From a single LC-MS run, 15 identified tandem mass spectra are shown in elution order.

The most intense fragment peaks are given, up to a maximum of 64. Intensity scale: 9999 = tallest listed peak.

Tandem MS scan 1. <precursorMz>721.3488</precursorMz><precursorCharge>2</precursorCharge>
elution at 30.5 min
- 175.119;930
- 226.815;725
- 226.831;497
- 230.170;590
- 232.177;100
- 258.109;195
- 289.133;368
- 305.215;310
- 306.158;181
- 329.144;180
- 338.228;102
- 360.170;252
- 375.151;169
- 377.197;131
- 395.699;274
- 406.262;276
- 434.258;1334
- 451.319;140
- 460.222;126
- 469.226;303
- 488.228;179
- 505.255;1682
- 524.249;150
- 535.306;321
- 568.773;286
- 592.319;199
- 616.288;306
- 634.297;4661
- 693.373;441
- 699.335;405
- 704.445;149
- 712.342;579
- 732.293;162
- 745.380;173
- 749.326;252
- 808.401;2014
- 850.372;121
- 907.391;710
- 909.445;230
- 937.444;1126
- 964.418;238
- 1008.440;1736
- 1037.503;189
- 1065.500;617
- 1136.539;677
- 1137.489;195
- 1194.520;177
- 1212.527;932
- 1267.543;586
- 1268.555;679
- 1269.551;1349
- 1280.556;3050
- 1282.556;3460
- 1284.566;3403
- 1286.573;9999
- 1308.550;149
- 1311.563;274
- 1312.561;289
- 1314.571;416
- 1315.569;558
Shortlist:
#1 (tmtpro)-ETGTDEQAMR (firm, 99%)
Neutral mass: 1440.683 Da
Identified fragments: 175.119 y1, 289.133 y2-17, 305.215 tag ion, 306.158 y2, 329.144 internal EQA, 360.170 y3-17, 375.151 internal TGTD, 377.197 y3, 406.262 a1, 434.258 b1, 488.228 y4-17, 505.255 y4, 535.306 b2, 616.288 y5-18, 634.297 y5, 693.373 b4, 712.342 precursor-18^2, 732.293 y6-17, 749.326 y6, 808.401 b5, 850.372 y7, 907.391 y8, 909.445 a6, 937.444 b6, 1008.440 y9, 1037.503 a7, 1065.500 b7, 1136.539 b8

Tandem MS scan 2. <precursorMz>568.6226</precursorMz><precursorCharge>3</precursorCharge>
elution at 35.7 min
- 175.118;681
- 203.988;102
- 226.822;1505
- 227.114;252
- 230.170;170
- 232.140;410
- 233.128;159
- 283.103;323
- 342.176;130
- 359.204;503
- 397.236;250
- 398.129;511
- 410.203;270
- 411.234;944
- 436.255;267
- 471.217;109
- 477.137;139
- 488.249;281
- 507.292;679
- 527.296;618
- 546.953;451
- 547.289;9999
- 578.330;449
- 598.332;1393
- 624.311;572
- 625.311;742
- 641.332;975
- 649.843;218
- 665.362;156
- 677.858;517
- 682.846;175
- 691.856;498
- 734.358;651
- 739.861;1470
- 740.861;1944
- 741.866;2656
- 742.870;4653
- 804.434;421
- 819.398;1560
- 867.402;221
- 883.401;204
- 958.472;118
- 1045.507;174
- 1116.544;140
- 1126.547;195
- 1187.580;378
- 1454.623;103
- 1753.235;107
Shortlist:
#1 (tmtpro)-MAASRPYAETM(ox)R (good, 90%)
Neutral mass: 1702.846 Da
Identified fragments: 175.118 y1, 359.204 y3-64, 411.234 b5^2, 436.255 b1, 488.249 y4-64, 507.292 b2, 547.289 precursor-64^3, 578.330 b3, 641.332 b9^2, 665.362 b4, 682.846 b10-18^2, 691.856 b10^2, 804.434 b5-17, 819.398 y7-64, 883.401 y7

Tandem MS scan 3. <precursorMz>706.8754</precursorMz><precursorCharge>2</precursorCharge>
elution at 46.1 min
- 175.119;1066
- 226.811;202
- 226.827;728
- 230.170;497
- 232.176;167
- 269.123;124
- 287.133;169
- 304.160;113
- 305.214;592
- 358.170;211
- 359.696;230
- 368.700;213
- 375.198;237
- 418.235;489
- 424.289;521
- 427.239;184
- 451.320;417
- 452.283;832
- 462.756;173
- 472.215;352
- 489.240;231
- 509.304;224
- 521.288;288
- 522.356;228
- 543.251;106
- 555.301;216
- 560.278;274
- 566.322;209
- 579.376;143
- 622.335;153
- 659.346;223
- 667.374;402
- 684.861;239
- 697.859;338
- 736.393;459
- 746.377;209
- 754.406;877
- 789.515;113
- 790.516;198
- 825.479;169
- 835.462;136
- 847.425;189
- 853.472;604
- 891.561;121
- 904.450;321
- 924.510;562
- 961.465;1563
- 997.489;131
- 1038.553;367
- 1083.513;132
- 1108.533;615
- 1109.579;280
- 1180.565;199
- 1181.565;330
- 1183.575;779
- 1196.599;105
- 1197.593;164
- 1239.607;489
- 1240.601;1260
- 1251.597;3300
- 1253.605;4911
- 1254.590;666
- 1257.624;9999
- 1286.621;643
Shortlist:
#1 (tmtpro)-FGGTSVANAER (firm, 99%)
Neutral mass: 1411.736 Da
Identified fragments: 175.119 y1, 287.133 y2-17, 304.160 y2, 305.214 tag ion, 358.170 y3-17, 375.198 y3, 424.289 a1, 452.283 b1, 472.215 y4-17, 489.240 y4, 509.304 b2, 543.251 y5-17, 560.278 y5, 566.322 b3, 659.346 y6, 667.374 b4, 736.393 b5-18, 746.377 y7, 754.406 b5, 825.479 a6, 835.462 b6-18, 847.425 y8, 853.472 b6, 904.450 y9, 924.510 b7, 961.465 y10, 1038.553 b8, 1109.579 b9

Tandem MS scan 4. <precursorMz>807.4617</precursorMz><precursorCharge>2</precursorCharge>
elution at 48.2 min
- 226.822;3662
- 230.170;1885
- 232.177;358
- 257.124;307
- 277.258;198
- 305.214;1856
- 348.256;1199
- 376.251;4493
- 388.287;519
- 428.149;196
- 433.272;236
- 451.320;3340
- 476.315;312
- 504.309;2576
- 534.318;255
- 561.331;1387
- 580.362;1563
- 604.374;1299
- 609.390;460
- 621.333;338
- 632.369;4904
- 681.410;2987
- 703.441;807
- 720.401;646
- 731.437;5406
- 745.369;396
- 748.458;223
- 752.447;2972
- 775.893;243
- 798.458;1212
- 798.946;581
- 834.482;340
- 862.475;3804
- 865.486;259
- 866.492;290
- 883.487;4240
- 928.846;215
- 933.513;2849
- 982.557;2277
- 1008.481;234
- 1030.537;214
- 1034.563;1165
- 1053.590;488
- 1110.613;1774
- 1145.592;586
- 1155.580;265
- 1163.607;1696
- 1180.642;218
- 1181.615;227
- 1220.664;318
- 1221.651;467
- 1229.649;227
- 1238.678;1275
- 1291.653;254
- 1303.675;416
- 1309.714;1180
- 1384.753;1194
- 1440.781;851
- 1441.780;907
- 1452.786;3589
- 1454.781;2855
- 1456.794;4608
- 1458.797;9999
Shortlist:
#1 (tmtpro)-AQGAVMATEK(tmtpro) (firm, 99%)
Neutral mass: 1612.909 Da
Identified fragments: 257.124 internal QGA, 305.214 tag ion, 348.256 a1, 376.251 b1, 451.320 y1, 476.315 a2, 504.309 b2, 561.331 b3, 580.362 y2, 604.374 a4, 632.369 b4, 681.410 y3, 703.441 a5, 731.437 b5, 752.447 y4, 798.458 precursor-18^2, 798.946 precursor-17^2, 834.482 a6, 862.475 b6, 883.487 y5, 933.513 b7, 982.557 y6, 1034.563 b8, 1053.590 y7, 1110.613 y8, 1145.592 b9-18, 1163.607 b9, 1220.664 y9-18, 1221.651 y9-17, 1238.678 y9

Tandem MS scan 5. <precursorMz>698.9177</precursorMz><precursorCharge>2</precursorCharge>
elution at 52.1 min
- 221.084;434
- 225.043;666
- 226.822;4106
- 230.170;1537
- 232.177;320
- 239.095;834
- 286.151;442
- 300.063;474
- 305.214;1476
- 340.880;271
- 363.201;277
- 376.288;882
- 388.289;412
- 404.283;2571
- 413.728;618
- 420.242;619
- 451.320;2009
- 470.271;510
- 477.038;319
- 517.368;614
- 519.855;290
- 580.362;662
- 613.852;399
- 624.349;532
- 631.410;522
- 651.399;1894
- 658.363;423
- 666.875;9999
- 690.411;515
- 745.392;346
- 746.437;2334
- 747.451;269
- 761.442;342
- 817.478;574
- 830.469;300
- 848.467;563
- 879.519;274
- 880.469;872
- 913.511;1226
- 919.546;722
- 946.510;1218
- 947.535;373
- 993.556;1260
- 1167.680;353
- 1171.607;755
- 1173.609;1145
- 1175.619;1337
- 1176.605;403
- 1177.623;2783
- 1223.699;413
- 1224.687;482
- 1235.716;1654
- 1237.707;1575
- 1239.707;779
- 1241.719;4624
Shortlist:
#1 (tmtpro)-VLNDAEK(tmtpro) (firm, 99%)
Neutral mass: 1395.821 Da
Identified fragments: 305.214 tag ion, 376.288 a1, 404.283 b1, 451.320 y1, 517.368 b2, 580.362 y2, 631.410 b3, 651.399 y3, 690.411 precursor-17^2, 746.437 b4, 817.478 b5, 880.469 y5, 946.510 b6, 993.556 y6

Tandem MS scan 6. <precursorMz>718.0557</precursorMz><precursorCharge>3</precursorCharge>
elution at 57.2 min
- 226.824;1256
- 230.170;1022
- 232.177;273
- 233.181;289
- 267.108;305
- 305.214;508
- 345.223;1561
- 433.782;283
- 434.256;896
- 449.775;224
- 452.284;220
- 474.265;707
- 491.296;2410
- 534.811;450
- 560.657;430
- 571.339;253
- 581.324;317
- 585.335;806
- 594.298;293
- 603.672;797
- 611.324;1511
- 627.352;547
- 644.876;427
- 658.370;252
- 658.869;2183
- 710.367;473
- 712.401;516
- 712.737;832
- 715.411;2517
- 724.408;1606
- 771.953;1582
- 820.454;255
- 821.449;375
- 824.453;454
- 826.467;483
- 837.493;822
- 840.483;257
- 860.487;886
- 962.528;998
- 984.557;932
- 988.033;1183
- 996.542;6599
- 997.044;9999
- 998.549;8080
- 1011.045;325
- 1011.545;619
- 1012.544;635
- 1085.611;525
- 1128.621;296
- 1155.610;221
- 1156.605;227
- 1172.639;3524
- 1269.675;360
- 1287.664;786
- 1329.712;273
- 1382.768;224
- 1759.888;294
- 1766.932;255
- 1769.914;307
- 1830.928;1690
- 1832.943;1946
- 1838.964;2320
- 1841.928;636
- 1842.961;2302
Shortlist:
#1 (tmtpro)-FEELNSTEYQK(tmtpro)R (good, 90%)
Neutral mass: 2151.145 Da
Identified fragments: 305.214 tag ion, 449.775 y4^2, 452.284 b1, 581.324 b2, 710.367 b3, 1128.621 y6, 1329.712 y8
Another precursor seems to contribute: (tmtpro)-EK(tmtpro)DSTFIIHEAVR (3+, m/z 718.41): 345.223 y3, 474.265 y4, 611.324 y5, 724.408 y6, 837.493 y7, 984.557 y8, 1085.611 y9, 1172.639 y10, 1287.664 y11

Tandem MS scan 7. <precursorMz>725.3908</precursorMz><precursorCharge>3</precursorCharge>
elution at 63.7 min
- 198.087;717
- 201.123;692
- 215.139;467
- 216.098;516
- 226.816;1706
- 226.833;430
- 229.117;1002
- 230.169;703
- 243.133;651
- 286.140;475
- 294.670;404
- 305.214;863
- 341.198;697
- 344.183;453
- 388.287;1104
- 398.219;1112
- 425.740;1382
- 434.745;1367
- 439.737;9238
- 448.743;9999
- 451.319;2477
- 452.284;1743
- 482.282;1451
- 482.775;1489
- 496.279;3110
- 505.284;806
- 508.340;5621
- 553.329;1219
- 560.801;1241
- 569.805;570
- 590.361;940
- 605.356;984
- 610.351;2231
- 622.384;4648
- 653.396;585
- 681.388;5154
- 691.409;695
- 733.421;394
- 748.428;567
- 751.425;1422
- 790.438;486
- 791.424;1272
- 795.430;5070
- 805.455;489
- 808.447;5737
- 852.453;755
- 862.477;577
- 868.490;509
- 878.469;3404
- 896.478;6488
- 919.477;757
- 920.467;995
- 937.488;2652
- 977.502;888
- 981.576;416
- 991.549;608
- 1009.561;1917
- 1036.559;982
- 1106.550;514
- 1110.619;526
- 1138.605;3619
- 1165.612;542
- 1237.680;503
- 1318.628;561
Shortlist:
#1 (tmtpro)-FTGANTLEVEGENGK(tmtpro) (firm, 99%)
Neutral mass: 2173.151 Da
Identified fragments: 198.087 internal NT-18, 201.123 internal EV-28, 215.139 internal TL, 216.098 internal NT, 229.117 internal EV, 243.133 internal LE, 286.140 internal VEG, 305.214 tag ion, 344.183 internal TLE, 451.319 y1, 452.284 b1, 508.340 y2, 553.329 b2, 605.356 y3-17, 610.351 b3, 622.384 y3, 653.396 a4, 681.388 b4, 733.421 y4-18, 751.425 y4, 790.438 y5-18, 791.424 y5-17, 795.430 b5, 808.447 y5, 878.469 b6-18, 896.478 b6, 919.477 y6-18, 920.467 y6-17, 937.488 y6, 991.549 b7-18, 1009.561 b7, 1036.559 y7, 1138.605 b8, 1237.680 b9

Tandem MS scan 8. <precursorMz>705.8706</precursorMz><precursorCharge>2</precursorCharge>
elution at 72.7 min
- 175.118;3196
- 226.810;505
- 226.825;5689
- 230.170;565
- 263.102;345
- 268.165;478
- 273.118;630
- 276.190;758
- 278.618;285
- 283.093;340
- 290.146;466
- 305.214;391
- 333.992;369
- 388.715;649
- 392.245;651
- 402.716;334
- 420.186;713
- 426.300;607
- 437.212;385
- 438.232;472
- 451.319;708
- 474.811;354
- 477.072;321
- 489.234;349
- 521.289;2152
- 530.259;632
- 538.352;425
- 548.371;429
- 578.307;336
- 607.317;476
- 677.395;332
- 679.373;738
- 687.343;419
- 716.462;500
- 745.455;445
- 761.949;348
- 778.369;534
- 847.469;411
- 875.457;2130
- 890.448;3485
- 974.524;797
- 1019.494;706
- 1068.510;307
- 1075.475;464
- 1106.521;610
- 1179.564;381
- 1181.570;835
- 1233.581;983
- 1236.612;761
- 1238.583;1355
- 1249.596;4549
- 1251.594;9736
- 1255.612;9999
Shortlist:
#1 (tmtpro)-SEWPAVFDR (firm, 99%)
Neutral mass: 1409.727 Da
Identified fragments: 175.118 y1, 268.165 internal PAV, 273.118 y2-17, 290.146 y2, 305.214 tag ion, 392.245 b1, 420.186 y3-17, 437.212 y3, 521.289 b2, 530.259 internal PAVFD, 607.317 y5, 679.373 a3, 687.343 y6-17, 875.457 b5, 890.448 y7, 974.524 b6, 1019.494 y8, 1236.612 b8

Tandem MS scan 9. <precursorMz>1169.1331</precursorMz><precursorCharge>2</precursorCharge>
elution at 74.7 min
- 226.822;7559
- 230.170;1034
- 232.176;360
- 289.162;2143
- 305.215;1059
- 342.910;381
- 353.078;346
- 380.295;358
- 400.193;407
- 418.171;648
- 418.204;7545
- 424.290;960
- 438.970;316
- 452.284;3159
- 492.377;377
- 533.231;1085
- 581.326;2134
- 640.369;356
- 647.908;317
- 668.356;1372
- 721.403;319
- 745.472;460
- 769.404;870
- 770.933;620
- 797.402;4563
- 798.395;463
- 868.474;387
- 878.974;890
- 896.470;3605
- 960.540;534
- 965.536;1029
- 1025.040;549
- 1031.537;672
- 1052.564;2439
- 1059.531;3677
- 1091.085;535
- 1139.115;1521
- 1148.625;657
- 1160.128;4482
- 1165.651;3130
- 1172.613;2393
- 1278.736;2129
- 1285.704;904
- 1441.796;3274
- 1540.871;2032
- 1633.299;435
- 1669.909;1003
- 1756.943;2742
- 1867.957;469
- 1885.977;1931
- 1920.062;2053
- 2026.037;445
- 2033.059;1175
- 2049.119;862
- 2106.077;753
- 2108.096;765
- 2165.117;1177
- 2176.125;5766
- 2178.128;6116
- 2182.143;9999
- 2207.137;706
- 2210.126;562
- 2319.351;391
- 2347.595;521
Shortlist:
#1 (tmtpro)-FESEVYILSK(tmtpro)DEGGR (firm, 99%)
Neutral mass: 2336.252 Da
Identified fragments: 289.162 y3, 305.215 tag ion, 400.193 y4-18, 418.204 y4, 424.290 a1, 452.284 b1, 533.231 y5, 581.326 b2, 640.369 a3, 668.356 b3, 721.403 y10^2, 769.404 a4, 770.933 y11^2, 797.402 b4, 868.474 a5, 878.974 y13^2, 896.470 b5, 960.540 b11^2, 965.536 y6, 1031.537 a6, 1052.564 y7, 1059.531 b6, 1148.625 y8-17, 1160.128 precursor-18^2, 1165.651 y8, 1172.613 b7, 1278.736 y9, 1285.704 b8, 1441.796 y10, 1540.871 y11, 1669.909 y12, 1756.943 y13, 1867.957 y14-18, 1885.977 y14, 1920.062 b11, 2049.119 b12

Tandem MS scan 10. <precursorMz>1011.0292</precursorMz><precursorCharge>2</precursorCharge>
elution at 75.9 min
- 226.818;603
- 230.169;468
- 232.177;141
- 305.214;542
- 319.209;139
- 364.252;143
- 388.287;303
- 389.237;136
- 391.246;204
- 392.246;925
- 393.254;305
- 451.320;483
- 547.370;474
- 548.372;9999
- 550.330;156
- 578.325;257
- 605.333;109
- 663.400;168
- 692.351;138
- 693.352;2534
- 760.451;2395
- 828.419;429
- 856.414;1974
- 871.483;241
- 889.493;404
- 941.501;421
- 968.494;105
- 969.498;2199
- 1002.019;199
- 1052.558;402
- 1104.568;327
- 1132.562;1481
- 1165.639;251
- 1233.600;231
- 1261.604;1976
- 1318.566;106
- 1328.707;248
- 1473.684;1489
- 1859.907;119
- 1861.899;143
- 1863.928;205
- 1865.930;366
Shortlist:
#1 (tmtpro)-SWDYLYEPDPK(tmtpro) (firm, 99%)
Neutral mass: 2020.044 Da
Identified fragments: 305.214 tag ion, 364.252 a1, 392.246 b1, 451.320 y1, 548.372 y2, 550.330 a2, 578.325 b2, 663.400 y3, 693.352 b3, 760.451 y4, 828.419 a4, 856.414 b4, 871.483 y5-18, 889.493 y5, 941.501 a5, 969.498 b5, 1002.019 precursor-18^2, 1052.558 y6, 1104.568 a6, 1132.562 b6, 1165.639 y7, 1261.604 b7, 1328.707 y8, 1473.684 b9

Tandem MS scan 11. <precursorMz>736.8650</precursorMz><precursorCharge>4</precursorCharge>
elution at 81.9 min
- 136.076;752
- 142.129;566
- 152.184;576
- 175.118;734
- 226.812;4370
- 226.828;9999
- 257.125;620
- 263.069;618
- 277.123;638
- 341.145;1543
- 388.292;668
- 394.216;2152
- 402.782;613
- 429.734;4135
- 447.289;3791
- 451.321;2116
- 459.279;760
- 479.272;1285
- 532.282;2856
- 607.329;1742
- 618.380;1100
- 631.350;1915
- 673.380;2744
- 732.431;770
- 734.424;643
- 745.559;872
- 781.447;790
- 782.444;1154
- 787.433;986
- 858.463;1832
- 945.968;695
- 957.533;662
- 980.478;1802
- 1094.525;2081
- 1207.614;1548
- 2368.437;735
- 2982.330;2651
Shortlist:
#1 (tmtpro)-AAPENAVANAYDM(ox)VINGYEVGGGSVR (good, 90%)
Neutral mass: 2943.431 Da
Identified fragments: 136.076 imm(Y), 175.118 y1, 257.125 internal ANA, 341.145 internal PEN, 447.289 b2, 532.282 y6, 631.350 y7, 673.380 b4, 787.433 b5, 858.463 b6, 957.533 b7, 980.478 y10, 1094.525 y11, 1207.614 y12

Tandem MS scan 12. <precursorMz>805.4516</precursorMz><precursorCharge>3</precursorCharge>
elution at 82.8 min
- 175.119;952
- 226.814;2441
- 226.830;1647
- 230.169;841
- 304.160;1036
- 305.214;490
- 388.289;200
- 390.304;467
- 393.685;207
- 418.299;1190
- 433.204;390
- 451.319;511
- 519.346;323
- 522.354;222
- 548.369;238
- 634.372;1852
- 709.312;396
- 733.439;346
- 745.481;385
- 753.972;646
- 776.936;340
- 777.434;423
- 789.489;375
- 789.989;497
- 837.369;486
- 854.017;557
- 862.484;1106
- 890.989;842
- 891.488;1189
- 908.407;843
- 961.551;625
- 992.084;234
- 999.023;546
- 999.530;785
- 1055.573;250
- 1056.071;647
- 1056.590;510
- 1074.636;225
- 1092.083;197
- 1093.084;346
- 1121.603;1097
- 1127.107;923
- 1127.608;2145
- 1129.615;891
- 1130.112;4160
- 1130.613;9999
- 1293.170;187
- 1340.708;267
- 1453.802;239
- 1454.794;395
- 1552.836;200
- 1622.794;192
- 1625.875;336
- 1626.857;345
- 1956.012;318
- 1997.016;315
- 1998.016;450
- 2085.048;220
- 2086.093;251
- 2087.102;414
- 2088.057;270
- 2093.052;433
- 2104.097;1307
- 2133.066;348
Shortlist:
#1 (tmtpro)-ITDVEVLK(tmtpro)AQFEEER (firm, 99%)
Neutral mass: 2413.333 Da
Identified fragments: 175.119 y1, 304.160 y2, 305.214 tag ion, 390.304 a1, 418.299 b1, 433.204 y3, 519.346 b2, 634.372 b3, 709.312 y5, 733.439 b4, 753.972 b8^2, 776.936 y10^2, 777.434 y10^2 iso1, 789.489 b9^2, 789.989 b9^2 iso1, 837.369 y6, 862.484 b5, 890.989 y12^2, 891.488 y12^2 iso1, 908.407 y7, 961.551 b6, 999.023 y14^2, 999.530 y14^2 iso1, 1074.636 b7, 1340.708 y8, 1453.802 y9, 1454.794 y9 iso1

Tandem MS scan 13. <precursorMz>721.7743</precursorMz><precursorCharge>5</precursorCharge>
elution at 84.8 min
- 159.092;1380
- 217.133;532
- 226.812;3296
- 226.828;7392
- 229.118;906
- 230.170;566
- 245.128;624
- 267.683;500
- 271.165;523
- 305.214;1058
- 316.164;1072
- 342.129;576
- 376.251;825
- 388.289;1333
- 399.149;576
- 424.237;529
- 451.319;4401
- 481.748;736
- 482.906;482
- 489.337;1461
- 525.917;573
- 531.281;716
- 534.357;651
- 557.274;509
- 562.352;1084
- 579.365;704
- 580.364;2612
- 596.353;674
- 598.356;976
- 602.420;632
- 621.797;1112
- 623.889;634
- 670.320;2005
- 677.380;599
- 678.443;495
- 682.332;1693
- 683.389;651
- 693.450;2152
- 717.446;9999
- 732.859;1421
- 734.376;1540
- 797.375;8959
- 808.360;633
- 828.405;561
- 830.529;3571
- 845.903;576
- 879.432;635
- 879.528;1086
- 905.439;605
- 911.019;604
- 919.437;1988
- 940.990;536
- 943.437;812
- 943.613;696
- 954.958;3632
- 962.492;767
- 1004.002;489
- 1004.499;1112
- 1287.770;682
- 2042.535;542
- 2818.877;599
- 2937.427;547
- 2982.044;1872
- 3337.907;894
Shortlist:
#1 (tmtpro)-ALLDILADEK(tmtpro)ENGPEDTTQDDDM(ox)K(tmtpro) (good, 90%)
Neutral mass: 3603.835 Da
Identified fragments: 305.214 tag ion, 342.129 internal PED, 376.251 b1, 399.149 internal GPED, 451.319 y1, 489.337 b2, 534.357 y2-64, 598.356 y2, 602.420 b3, 677.380 internal DEK(tmtpro), 717.446 b4, 828.405 y4, 830.529 b5, 879.432 y5-64, 943.437 y5, 943.613 b6

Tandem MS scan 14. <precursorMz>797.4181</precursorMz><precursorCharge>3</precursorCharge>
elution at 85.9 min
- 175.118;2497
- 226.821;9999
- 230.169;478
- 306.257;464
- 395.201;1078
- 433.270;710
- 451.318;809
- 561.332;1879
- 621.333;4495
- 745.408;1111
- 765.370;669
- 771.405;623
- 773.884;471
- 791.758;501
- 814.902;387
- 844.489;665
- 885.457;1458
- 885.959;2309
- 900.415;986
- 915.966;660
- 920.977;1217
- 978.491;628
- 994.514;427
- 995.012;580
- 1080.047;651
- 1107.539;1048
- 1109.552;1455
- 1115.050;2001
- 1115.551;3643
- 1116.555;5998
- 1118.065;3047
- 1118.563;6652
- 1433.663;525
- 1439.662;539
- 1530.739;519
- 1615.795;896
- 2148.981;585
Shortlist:
#1 (tmtpro)-GAQPSVPWREEIDAFLDR (firm, 99%)
Neutral mass: 2389.232 Da
Identified fragments: 175.118 y1, 433.270 b2, 561.332 b3, 621.333 y5, 745.408 b5, 765.370 y12-17^2, 771.405 b11^2, 773.884 y12^2, 814.902 y13-17^2, 844.489 b6, 885.457 b13^2, 885.959 b13^2 iso1, 920.977 b14^2, 978.491 y8, 994.514 b15^2, 995.012 b15^2 iso1, 1107.539 y9

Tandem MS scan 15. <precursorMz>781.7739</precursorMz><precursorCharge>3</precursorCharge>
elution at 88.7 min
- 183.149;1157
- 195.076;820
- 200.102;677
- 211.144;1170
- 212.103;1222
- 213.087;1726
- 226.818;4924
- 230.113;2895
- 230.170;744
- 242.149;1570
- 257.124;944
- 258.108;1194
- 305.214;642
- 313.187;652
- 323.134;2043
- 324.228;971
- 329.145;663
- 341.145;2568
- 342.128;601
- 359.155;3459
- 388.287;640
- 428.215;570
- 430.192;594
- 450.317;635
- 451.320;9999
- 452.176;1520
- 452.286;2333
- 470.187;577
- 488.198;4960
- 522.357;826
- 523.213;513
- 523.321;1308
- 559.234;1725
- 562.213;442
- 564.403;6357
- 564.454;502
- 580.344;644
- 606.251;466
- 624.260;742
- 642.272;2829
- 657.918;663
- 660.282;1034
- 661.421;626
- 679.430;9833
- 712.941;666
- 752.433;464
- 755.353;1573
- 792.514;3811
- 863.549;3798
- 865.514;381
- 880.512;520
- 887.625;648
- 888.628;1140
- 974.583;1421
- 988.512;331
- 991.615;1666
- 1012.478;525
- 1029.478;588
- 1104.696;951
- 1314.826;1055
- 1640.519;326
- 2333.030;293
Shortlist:
#1 (ac)-STQEATLQQPLLQAIDLK(tmtpro) (firm, 99%)
Neutral mass: 2342.300 Da
Identified fragments: 183.149 internal PL-28, 200.102 internal QA, 211.144 internal PL, 212.103 internal TQ-18, 213.087 b2-18, 230.113 internal TQ, 242.149 internal LQ, 257.124 internal QQ, 258.108 internal QE, 305.214 tag ion, 313.187 internal LQA, 324.228 internal PLL, 329.145 internal QEA, 341.145 b3-18, 342.128 b3-17, 359.155 b3, 428.215 internal QAID, 430.192 internal TQEA, 451.320 y1, 452.286 internal QPLL, 470.187 b4-18, 488.198 b4, 523.321 internal PLLQA, 559.234 b5, 564.403 y2, 642.272 b6-18, 657.918 y9^2, 660.282 b6, 661.421 y3-18, 679.430 y3, 712.941 y10-18^2, 755.353 b7-18, 792.514 y4, 863.549 y5, 974.583 y6-17, 991.615 y6, 1029.478 b9, 1104.696 y7, 1314.826 y9

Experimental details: enzyme=trypsin. MS used: Orbitrap Fusion Lumos.